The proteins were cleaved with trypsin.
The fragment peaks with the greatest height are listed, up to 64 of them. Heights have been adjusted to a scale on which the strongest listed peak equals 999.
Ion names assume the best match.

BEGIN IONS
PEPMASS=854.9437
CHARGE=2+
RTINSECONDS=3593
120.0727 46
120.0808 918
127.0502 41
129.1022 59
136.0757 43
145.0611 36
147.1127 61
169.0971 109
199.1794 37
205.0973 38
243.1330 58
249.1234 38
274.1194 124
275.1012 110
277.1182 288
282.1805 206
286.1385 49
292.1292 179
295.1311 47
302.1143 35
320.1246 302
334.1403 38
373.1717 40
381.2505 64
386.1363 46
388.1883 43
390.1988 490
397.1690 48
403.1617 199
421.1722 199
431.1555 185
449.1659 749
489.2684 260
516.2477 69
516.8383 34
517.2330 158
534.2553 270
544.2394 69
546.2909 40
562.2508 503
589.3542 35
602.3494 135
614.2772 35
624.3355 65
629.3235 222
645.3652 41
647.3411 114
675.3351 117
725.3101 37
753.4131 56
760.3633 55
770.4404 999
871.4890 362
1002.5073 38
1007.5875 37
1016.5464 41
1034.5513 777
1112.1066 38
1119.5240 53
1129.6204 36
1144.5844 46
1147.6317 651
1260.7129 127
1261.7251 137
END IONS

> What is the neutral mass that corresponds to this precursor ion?
Applying (m/z − 1.00728) × 2 yields 1707.873 Da.

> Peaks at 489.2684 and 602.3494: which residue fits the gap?
The gap amounts to 113.0810; the matching residue is leucine or isoleucine (L/I) at residue mass 113.0841.

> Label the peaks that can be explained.
- y1 +K, 147.1127
- y3 +NE, 390.1988
- y4 +V, 489.2684
- y5 +L, 602.3494
- y7 +PA, 770.4404
- y8 +T, 871.4890
- y9 +Y, 1034.5513
- y10 +I, 1147.6317
- y11 +I, 1260.7129
- b3 +N(deam)GF, 320.1246
- b4 +E, 449.1659
- b5 +I, 562.2508
- b6 +I, 675.3351
- y1-H2O, 129.1022
- y3-NH3, 373.1717
- y7-NH3, 753.4131
- y9-H2O, 1016.5464
- y10-H2O, 1129.6204
- b3-H2O, 302.1143
- b4-H2O, 431.1555
- b5-H2O, 544.2394
- a2, 145.0611
- a3, 292.1292
- a4, 421.1722
- a5, 534.2553
- a6, 647.3411
- internal PA, 169.0971
- internal GF, 205.0973
- internal EI, 243.1330
- internal FE-CO, 249.1234
- internal FE, 277.1182
- internal PAL, 282.1805
- internal GFE, 334.1403
- internal PALV, 381.2505
- internal PALVNE, 624.3355
- Imm-F, 120.0808
- Imm-Y, 136.0757
- y11 M+1, 1261.7251

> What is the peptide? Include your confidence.
N(deam)GFEIIYTPALVNEK (confidence 99%)

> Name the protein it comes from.
Serine--tRNA ligase (serS, P56458, Helicobacter pylori), residues 189 to 203.

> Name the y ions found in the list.
y1, y3, y4, y5, y7, y8, y9, y10 and y11.

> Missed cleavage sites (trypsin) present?
No.

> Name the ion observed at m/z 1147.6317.
That's y10 at m/z 1147.6317, in other words the last 10 residues (IYTPALVNEK), charge 1+.